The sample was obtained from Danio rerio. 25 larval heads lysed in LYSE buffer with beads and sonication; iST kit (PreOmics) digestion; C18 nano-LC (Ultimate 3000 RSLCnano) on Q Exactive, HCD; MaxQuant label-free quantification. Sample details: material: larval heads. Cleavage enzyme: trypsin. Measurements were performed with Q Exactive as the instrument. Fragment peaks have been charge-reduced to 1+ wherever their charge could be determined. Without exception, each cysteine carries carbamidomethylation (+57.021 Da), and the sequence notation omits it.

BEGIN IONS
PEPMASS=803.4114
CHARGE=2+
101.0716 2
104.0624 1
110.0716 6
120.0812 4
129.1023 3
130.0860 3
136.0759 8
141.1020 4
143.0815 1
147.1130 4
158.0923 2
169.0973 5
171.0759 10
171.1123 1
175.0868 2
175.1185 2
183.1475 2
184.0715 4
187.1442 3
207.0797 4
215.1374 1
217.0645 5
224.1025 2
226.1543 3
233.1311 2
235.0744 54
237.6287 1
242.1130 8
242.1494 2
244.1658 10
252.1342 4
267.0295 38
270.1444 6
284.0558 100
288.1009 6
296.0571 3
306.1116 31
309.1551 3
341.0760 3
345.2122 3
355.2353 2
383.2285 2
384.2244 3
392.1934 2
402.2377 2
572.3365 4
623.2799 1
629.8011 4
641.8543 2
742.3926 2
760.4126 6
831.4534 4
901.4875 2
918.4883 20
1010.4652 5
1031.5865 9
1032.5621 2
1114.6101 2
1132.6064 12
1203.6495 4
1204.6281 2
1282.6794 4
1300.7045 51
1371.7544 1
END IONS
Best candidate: M(ox)SAPATLSASTGLGTPK 99%
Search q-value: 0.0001
Identified fragments: 129.1023 [y1-H2O] | 130.0860 [y1-NH3] | 141.1020 [int. AP-CO] | 147.1130 [y1] | 169.0973 [int. AP] | 171.0759 [b2-CH4SO] | 171.1123 [int. GL] | 187.1442 [int. TL-CO] | 207.0797 [a2] | 215.1374 [int. TL] | 217.0645 [b2-H2O] | 226.1543 [y2-H2O] | 235.0744 [b2] | 242.1130 [b3-CH4SO] | 244.1658 [y2] | 252.1342 [int. PAT-H2O] | 270.1444 [int. PAT] | 288.1009 [b3-H2O] | 306.1116 [b3] | 345.2122 [y3] | 383.2285 [int. PATL] | 384.2244 [y4-H2O] | 402.2377 [y4] | 572.3365 [y6] | 641.8543 [y14-H2O++] | 760.4126 [y8] | 831.4534 [y9] | 918.4883 [y10] | 1031.5865 [y11] | 1114.6101 [y12-H2O] | 1132.6064 [y12] | 1203.6495 [y13] | 1282.6794 [y14-H2O] | 1300.7045 [y14] | 1371.7544 [y15]